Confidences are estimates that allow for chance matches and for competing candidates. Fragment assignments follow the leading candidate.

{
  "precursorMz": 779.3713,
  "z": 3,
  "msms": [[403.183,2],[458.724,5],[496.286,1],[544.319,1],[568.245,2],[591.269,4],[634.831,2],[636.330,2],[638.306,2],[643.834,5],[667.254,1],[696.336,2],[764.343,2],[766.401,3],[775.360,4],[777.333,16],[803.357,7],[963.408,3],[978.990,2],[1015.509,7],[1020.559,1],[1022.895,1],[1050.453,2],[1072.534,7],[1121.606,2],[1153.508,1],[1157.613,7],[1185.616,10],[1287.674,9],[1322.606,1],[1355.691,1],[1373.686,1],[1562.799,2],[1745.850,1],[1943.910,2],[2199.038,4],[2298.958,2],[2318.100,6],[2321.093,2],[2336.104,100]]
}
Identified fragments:
mz,ion
591.269,y5
777.333,y7 +GE
963.408,y8 +W
1050.453,y9 +S
2199.038,y19
803.357,b6
458.724,b7^2+ +L
1015.509,b8 +V
1072.534,b9 +G
1185.616,b10 +I
643.834,b11^2+ +T
1373.686,b12 +S
1745.850,b15 +WGE
634.831,b11-H2O^2+
1355.691,b12-H2O
775.360,a6
1157.613,a10
2336.104,precursor
Best match: HNEVWHLVGITSWGEGC(+57.02)AQR
Match probability: 99%
Mods: carbamidomethylation on C17
Molecular formula: C102H150N32O30S
Monoisotopic mass: 2335.0916 Da
Mass error: +0.2 ppm
Share of listed intensity explained: 79%
Bond coverage: 10 of 19
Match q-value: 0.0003
Protein: Coagulation factor XI (F11, P03951)
Protein positions: 583-602
Organism: Homo sapiens

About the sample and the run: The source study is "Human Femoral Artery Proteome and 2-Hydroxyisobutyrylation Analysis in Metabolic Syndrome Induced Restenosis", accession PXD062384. The sample originates from Homo sapiens. The digestion used trypsin. MS instrument: timsTOF Pro. Fragments with a clear isotope pattern were recalculated as singly charged ions.